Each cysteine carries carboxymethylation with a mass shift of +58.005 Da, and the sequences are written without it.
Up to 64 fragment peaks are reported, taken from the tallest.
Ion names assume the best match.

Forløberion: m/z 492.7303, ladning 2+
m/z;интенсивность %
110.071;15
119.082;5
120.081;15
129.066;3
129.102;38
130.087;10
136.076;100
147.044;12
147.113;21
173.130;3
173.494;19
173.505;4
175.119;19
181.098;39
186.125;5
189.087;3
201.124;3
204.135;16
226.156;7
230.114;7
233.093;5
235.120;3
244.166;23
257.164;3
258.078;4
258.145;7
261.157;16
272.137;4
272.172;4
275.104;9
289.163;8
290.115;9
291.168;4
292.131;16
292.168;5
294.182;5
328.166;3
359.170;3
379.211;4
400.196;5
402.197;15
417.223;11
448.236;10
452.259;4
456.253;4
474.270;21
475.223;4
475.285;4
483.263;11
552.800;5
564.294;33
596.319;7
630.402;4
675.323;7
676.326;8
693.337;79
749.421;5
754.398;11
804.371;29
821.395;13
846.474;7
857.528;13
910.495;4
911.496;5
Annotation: 175.119 (y1 +R), 289.163 (y2 +N), 417.223 (y3 +Q), 564.294 (y4 +F), 693.337 (y5 +E), 821.395 (y6 +Q), 292.131 (b2 +YQ), 272.137 (y2-NH3), 400.196 (y3-NH3), 675.323 (y5-H2O), 804.371 (y6-NH3), 402.197 (y6-H2O 2+), 275.104 (b2-NH3), 120.081 (immonium F), 136.076 (immonium Y)
Best candidate: YQEFQNR [confident, 99%]
PTMs: none
Calculated monoisotopic mass: 983.4461 Da
Error: -0.0 ppm
Bond coverage: 6 of 6

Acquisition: Sample origin: Homo sapiens. BioID proximity labelling in immortalized human podocytes with BirA-tagged RhoA, Rac1 and Cdc42 baits. Baits cover wild-type, nucleotide-free and constitutively active forms to map interactors of each nucleotide state. Sample details: material: immortalized podocytes, streptavidin pulldown; treatment: BioID bait Rac1; genotype: wild type. Proteins were subjected to digestion with trypsin. Data were collected on Orbitrap Fusion.